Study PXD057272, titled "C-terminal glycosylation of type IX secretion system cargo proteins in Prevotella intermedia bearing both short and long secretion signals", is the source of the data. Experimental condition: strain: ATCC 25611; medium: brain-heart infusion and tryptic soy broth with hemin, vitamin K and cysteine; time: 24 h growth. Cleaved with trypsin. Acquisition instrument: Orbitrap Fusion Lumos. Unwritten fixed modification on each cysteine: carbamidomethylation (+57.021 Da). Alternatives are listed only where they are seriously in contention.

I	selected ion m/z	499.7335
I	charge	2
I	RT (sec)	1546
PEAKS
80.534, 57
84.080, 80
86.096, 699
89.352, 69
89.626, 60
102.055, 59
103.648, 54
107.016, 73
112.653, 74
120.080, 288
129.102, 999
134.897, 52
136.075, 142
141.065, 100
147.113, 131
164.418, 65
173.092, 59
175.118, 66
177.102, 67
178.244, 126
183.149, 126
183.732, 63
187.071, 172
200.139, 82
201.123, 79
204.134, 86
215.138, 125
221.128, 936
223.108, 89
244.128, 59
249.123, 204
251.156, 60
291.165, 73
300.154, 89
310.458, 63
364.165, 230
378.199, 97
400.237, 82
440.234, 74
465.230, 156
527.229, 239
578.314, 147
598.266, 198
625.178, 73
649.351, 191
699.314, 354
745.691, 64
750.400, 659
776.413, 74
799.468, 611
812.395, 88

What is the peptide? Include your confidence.
ADLTAYCGK
Assignment confidence: 0.99
Competing matches: none

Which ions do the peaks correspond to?
84.080 [K-17 immonium], 86.096 [L/I immonium], 129.102 [y1-18], 136.075 [Y immonium], 147.113 [y1], 187.071 [b2], 204.134 [y2], 300.154 [b3], 364.165 [y3], 527.229 [y4], 598.266 [y5], 699.314 [y6], 812.395 [y7]

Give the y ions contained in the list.
y1, y2, y3, y4, y5, y6 and y7.

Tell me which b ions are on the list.
b2 and b3.